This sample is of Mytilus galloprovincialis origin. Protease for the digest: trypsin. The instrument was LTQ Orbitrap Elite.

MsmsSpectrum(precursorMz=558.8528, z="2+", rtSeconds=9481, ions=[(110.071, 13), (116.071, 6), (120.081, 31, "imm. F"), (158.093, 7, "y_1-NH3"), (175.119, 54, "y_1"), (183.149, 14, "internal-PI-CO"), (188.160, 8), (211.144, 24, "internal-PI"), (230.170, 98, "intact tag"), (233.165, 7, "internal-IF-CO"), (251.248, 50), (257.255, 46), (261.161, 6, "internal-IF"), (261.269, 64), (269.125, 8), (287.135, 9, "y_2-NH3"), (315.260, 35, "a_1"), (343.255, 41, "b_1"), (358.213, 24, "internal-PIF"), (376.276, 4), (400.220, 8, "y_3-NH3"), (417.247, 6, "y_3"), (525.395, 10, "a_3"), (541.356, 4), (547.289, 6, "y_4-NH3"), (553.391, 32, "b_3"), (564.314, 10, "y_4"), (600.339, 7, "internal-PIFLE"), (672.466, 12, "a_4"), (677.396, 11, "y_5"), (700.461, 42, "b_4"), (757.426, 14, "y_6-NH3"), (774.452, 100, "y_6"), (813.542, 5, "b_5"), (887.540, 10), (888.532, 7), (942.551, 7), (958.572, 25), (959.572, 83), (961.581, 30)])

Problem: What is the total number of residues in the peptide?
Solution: Peptide length = 7 residues.

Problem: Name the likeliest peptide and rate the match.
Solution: (tmt)-LPIFLER
Certainty: probable, 90%
Other possibilities: (tmt)-LPLFLER (outside chance, 10%)

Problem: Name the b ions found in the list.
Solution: b1, b3, b4 and b5.

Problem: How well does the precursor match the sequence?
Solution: We calculate m/z 558.8526, so the error is +0.4 ppm.

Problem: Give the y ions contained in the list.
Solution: y1, y3, y4, y5 and y6.

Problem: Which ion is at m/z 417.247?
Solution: Peak at m/z 417.247, assigned y_3: the last 3 residues (LER), charge 1+.